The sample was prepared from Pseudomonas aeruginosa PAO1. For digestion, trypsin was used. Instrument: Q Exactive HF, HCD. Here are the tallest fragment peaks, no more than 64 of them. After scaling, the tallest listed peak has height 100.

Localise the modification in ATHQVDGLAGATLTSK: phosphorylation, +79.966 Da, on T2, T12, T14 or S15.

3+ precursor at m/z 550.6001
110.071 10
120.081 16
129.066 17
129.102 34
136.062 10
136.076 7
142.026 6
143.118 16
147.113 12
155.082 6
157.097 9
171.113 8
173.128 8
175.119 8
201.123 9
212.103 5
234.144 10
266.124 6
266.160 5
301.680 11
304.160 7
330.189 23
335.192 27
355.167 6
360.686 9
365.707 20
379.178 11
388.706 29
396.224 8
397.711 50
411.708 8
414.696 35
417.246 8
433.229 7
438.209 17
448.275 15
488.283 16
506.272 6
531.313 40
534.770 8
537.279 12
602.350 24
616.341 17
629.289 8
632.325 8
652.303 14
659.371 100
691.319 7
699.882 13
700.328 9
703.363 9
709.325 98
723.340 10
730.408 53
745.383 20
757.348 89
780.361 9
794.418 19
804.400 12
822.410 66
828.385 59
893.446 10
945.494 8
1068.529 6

It is T12, and not T14, that fits y3 at 335.192 and y4 at 448.275. On the basis of y2 at 234.144, y3 at 335.192 and y4 at 448.275, the site that fits is T12, not S15. Agreement with b7 at 709.325, y7 at 757.348 and b8 at 822.410 is found for T12 but not for T2. T12 bears the modification, and the peptide is ATHQVDGLAGAT[+79.9663]LTSK.

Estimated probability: 0.98
Fragment annotation:
y1	147.113
y2	234.144
y3	335.192
y4	448.275
y5	629.289
y6	700.328
y7	757.348
y7 2+	379.178
y8	828.385
y8 2+	414.696
b4	438.209
b5	537.279
b6	652.303
b7	709.325
b7 2+	355.167
b8	822.410
b8 2+	411.708
b9	893.446
y1-H2O	129.102
y5-H3PO4	531.313
y5-H3PO4 2+	266.160
y6-H3PO4	602.350
y6-H3PO4 2+	301.680
y7-H3PO4	659.371
y7-H3PO4 2+	330.189
y8-H3PO4	730.408
y8-H3PO4 2+	365.707
b2-H2O	155.082
b7-H2O	691.319
b8-H2O	804.400
b15-H3PO4 2+	703.363
a8	794.418
int AG	129.066
int GL-CO	143.118
int GL	171.113
int HQ	266.124
Imm-H	110.071